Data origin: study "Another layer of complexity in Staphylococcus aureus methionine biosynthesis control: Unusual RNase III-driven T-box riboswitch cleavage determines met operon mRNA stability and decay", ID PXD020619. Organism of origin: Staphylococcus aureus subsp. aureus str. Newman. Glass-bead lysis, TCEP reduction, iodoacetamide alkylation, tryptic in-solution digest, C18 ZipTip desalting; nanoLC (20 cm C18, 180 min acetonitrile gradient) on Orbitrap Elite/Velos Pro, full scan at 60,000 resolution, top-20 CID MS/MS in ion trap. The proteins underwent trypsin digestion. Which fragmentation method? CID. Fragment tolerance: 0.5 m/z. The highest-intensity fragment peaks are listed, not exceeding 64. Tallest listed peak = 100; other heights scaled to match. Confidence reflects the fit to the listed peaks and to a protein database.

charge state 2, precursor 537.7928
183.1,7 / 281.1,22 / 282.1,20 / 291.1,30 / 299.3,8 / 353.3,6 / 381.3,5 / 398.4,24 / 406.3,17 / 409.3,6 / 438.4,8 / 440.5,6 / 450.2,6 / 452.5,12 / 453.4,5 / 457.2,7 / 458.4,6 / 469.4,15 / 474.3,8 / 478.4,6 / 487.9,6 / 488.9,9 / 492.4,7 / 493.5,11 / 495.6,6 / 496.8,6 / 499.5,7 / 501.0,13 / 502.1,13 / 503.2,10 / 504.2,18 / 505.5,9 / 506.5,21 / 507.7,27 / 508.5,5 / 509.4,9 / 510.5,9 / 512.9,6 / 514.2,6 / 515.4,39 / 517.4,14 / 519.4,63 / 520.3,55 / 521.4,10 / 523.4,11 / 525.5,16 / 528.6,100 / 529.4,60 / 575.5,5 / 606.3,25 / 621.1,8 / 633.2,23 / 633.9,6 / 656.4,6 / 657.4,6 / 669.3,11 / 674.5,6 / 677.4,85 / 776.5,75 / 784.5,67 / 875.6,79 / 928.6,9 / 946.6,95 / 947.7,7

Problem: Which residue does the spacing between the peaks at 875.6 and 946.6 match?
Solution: The difference is 71.0, which corresponds to alanine (A), residue mass 71.0.

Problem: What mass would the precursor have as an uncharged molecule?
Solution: Computed: 1073.571 Da. Method: (m/z − 1.00728) × 2.

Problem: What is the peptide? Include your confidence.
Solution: KAVVAAEDSGK
Conf.: 99%

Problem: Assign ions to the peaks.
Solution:
183.1	b2-NH3
291.1	y3
299.3	b3
381.3	b4-NH3
398.4	b4
406.3	y4
438.4	y9(2+)
469.4	b5
523.4	b6-NH3
528.6	p-H2O(2+)
606.3	y6
669.3	b7
677.4	y7
776.5	y8
784.5	b8
875.6	y9
928.6	b10
946.6	y10
947.7	y10 13C